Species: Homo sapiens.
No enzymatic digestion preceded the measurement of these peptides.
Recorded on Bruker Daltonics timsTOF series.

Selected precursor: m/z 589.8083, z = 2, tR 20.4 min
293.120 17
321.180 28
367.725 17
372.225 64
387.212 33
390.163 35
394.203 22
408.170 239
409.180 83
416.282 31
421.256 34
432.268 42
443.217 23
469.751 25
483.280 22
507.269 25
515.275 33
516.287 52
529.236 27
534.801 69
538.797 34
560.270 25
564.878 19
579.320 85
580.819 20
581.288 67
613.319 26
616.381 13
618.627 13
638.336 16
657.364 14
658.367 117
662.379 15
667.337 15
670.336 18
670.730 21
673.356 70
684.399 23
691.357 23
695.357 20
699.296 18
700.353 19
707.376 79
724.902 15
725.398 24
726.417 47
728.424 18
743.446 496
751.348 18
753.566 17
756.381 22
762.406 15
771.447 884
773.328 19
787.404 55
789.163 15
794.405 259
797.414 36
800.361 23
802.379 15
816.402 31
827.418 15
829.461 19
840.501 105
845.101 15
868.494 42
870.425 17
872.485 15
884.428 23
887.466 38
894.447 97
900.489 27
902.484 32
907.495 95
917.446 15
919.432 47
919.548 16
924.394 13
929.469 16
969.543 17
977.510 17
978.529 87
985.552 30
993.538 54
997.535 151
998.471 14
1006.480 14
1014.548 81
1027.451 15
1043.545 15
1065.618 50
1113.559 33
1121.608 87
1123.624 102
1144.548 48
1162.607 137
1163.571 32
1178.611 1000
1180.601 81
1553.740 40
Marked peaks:
408.170: y3
432.268: b3
658.367: b5
771.447: b6
868.494: b7
997.535: b8
390.163: y3-H2O
743.446: a6
840.501: a7
969.543: a8
581.288: p-NH3(2+)
1178.611: p
409.180: y3+i
Best hit: RFKEPLPEY - 98%
PTMs: none
Molecular formula: C56H83N13O15
Intensity explained: 51%
Bonds covered: 5 of 8
Protein match: RNA-binding protein NOB1 (NOB1, Q9ULX3)
Organism: Homo sapiens
Measured neutral mass: 1177.602 Da
Order taken from the database: R1-K3, E4-P5
Likely also present: AEALSQAVARY/2 at m/z 589.81, with y5 579.320, y6 707.376, y7 794.405, y8 907.495, y9 978.529